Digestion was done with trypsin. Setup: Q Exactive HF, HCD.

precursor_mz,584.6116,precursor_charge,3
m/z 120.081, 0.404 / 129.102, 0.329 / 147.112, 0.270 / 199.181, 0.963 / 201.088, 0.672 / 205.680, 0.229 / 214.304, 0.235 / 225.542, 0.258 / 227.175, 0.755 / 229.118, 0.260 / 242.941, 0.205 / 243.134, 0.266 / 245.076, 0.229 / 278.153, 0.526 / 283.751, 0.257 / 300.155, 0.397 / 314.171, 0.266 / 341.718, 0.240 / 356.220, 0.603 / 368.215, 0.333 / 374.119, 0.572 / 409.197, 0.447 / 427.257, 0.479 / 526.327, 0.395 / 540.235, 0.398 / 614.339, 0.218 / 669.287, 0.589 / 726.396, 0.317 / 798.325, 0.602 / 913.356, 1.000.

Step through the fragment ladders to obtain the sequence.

The precursor at m/z 584.6116, charge 3+, has a neutral mass of 1750.813 Da.

Start at 19.018 (water plus a proton) and follow the y series from the C-terminus:
y1 147.112: +128.094 = K
y2 278.153: +131.041 = M
y3 409.197: +131.044 = M
y4 540.235: +131.038 = M
y5 669.287: +129.052 = E
y6 798.325: +129.038 = E
y7 913.356: +115.031 = D
MH+ exceeds the last y ion by 838.46, corresponding to an open gap

The b series is read from the N-terminus and starts from a proton (1.007):
b2 227.175: +226.168 = perhaps L/I + L/I
b3 356.220: +129.045 = E
b4 427.257: +71.037 = A
b5 526.327: +99.070 = V
b7 726.396: +200.069 = a gap that fits A + E (order open)

From b 726.396, y 913.356 and the neutral mass: 113.08 = L/I

That gives [gap 226.168]EAV[gap 200.069]LDEEMMMK; these steps do not settle the rest. I and L are not distinguished.

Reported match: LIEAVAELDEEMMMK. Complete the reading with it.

226.168 = LI (calculated 226.168)
200.069 = AE (calculated 200.080)
Calculated mass 1750.819 Da; observed 1750.813 Da.

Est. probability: 99%
Fragment ions:
mz,ion
129.102,y1-H2O
147.112,y1
199.181,a2
201.088,EA internal
227.175,b2
229.118,LD internal
243.134,IE internal
245.076,DE internal
278.153,y2
300.155,EAV internal
314.171,IEA internal
356.220,b3
374.119,DEE internal
409.197,y3
427.257,b4
526.327,b5
540.235,y4
669.287,y5
726.396,b7
798.325,y6
913.356,y7